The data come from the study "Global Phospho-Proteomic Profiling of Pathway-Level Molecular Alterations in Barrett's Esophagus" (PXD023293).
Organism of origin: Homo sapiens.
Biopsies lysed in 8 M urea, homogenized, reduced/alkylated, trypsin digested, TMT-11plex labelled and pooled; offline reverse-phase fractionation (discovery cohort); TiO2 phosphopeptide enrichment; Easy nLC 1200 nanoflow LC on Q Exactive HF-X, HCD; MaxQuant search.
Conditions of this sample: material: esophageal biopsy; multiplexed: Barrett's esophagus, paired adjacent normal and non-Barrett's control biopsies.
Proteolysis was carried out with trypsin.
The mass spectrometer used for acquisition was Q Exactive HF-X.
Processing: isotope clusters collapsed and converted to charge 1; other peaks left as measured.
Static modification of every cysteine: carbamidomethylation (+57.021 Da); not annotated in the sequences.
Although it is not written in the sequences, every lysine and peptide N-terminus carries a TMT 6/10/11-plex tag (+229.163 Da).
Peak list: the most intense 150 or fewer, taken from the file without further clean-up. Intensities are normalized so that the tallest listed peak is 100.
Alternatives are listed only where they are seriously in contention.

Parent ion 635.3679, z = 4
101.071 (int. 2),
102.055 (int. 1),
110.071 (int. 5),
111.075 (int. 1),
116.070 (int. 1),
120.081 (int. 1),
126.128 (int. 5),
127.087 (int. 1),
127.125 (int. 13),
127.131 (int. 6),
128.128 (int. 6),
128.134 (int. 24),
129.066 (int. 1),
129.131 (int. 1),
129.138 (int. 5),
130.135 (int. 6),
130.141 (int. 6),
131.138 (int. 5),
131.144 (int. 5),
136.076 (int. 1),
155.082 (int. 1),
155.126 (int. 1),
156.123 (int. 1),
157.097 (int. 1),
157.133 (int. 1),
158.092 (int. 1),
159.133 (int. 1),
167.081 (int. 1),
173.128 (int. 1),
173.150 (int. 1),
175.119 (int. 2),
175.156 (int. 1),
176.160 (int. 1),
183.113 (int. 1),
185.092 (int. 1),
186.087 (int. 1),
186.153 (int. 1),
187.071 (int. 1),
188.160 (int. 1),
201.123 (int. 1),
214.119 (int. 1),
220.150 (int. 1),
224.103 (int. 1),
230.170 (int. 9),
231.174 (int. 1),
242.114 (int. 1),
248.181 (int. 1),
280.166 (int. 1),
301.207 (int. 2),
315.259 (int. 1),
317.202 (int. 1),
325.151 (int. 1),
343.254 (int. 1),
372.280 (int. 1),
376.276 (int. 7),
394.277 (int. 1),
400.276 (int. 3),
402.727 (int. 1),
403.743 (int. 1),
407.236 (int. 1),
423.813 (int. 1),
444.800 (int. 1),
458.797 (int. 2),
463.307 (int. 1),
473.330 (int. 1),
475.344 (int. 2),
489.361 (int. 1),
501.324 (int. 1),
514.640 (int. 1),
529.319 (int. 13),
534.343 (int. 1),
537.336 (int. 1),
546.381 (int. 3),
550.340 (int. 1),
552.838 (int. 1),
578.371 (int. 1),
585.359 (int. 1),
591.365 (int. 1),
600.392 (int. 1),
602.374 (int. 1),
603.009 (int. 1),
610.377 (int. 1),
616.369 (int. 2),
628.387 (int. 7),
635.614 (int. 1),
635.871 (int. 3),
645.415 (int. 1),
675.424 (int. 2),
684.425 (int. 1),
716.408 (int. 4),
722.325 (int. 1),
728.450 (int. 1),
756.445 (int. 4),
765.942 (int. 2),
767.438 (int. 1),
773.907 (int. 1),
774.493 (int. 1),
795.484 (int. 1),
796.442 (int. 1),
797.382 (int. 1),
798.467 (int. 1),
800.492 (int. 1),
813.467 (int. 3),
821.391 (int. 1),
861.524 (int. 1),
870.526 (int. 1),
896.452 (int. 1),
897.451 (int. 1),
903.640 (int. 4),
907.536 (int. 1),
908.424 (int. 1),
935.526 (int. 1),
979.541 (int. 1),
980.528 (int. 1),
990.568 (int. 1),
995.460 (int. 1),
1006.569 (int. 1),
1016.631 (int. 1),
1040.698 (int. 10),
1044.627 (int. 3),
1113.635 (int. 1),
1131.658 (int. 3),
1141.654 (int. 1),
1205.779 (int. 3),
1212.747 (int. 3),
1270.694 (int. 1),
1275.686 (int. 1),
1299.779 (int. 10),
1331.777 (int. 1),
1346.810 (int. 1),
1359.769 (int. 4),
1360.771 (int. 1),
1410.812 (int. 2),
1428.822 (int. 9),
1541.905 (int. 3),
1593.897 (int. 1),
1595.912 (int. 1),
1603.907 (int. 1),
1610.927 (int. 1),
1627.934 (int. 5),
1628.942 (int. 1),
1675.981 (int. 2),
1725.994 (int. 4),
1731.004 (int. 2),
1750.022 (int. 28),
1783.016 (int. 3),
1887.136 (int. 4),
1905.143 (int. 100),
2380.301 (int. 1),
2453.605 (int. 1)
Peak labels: 376.276 (y1+ +K) | 489.361 (y2+ +I) | 423.813 (y3++ +K) | 903.640 (y4+ +G) | 1040.698 (y5+ +H) | 578.371 (y6++ +D) | 1212.747 (y7+ +G) | 1299.779 (y8+ +S) | 1428.822 (y9+ +E) | 1541.905 (y10+ +L) | 514.640 (y10+++) | 1725.994 (y12+ +PS) | 1783.016 (y13+ +G) | 301.207 (b1+ +A) | 400.276 (b2+ +V) | 529.319 (b3+ +E) | 628.387 (b4+ +V) | 756.445 (b5+ +Q) | 813.467 (b6+ +G) | 1410.812 (y9-H2O+) | 1610.927 (y11-H2O+) | 610.377 (b4-H2O+) | 796.442 (b6-NH3+) | 979.541 (b8-H2O+) | 980.528 (b8-NH3+) | 372.280 (a2+) | 501.324 (a3+) | 600.392 (a4+) | 728.450 (a5+) | 224.103 (GPS-H2O internal) | 242.114 (GPS internal) | 101.071 (imm Q) | 102.055 (imm E) | 110.071 (imm H) | 230.170 (tag ion) | 126.128 (reporter) | 127.125 (reporter) | 127.131 (reporter) | 128.128 (reporter) | 128.134 (reporter) | 129.131 (reporter) | 129.138 (reporter) | 130.135 (reporter) | 130.141 (reporter) | 131.138 (reporter) | 131.144 (reporter) | 111.075 (imm H isotope) | 231.174 (tag ion isotope)
Call: AVEVQGPSLESGDHGKIK
Conf.: almost certain
Lower-ranked matches: none
PTMs: only the fixed ones | Elemental formula: C103[13C]12H191N26[15N]3O34 | Theoretical neutral mass: 2537.4422 Da | Mass error: +0.1 ppm | Matched intensity: 47% | Bond coverage: 16 of 17 | From protein: Neuroblast differentiation-associated protein AHNAK (AHNAK, Q09666) | Residues: 288-305 | Neutral mass: 2537.442 Da | Residues the ladder does not order: P7-S8